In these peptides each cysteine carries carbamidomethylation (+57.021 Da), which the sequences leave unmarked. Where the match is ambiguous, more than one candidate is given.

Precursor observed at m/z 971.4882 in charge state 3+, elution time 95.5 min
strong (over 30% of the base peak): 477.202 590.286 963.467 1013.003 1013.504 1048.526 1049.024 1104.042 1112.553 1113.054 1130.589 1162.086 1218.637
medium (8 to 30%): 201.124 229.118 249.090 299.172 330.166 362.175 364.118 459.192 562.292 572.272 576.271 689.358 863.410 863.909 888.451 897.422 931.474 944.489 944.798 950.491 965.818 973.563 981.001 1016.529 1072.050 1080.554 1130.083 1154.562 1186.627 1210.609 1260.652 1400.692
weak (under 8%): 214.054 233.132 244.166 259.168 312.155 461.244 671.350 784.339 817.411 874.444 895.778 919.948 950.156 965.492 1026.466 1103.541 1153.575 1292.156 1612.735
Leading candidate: IDTM[+15.9949]IVQAVSLLDDLDKELNNYAM[+15.9949]R (secure)
Modifications: oxidation on M4 and oxidation on M24
Theoretical neutral mass: 2911.4307 Da
Cleavages seen: 15 of 24
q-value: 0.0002
Protein's organism: Pristionchus pacificus
Precursor neutral mass: 2911.443 Da
Peak assignments: a2+ = 201.124, b2+ = 229.118, internal TM[+15.9949] = 249.090, internal VQA = 299.172, b3-H2O+ = 312.155, b3+ = 330.166, internal TM[+15.9949]I = 362.175, internal DTM[+15.9949] = 364.118, b4-H2O+ = 459.192, internal TM[+15.9949]IV = 461.244, b4+ = 477.202, a5+ = 562.292, b5-H2O+ = 572.272, b5+ = 590.286, b6-H2O+ = 671.350, b6+ = 689.358, y6+ = 784.339, b7+ = 817.411, y14++ = 863.410, y14++ iso1 = 863.909, b8+ = 888.451, y7+ = 897.422, y15++ = 919.948, y16-CH4SO++ = 931.474, precursor-CH4SO+++ = 950.156, precursor-CH4SO+++ iso1 = 950.491, y16++ = 963.467, precursor-H2O+++ = 965.492, precursor-NH3+++ = 965.818, y17-CH4SO++ = 981.001, y17++ = 1013.003, y17++ iso1 = 1013.504, y18-CH4SO++ = 1016.529, y8+ = 1026.466, y18++ = 1048.526, y18++ iso1 = 1049.024, y19-CH4SO++ = 1080.554, y19-H2O++ = 1103.541, y19-NH3++ = 1104.042, y19++ = 1112.553, y19++ iso1 = 1113.054, y20-CH4SO++ = 1130.083, y20-CH4SO++ iso1 = 1130.589, y20-NH3++ = 1153.575, y9+ = 1154.562, y20++ = 1162.086, y21-CH4SO++ = 1186.627, y21++ = 1218.637, y22++ = 1292.156, y13+ = 1612.735

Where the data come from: The study covers Caenorhabditis briggsae and Pristionchus pacificus. The sample: material: whole animals (gravid adults); genotype: wild type; treatment: IgG control (rabbit IgG); time: adult; extract: immunoprecipitation. The proteins were cleaved with trypsin. MS2 spectra: HCD, acquired on Q Exactive Plus.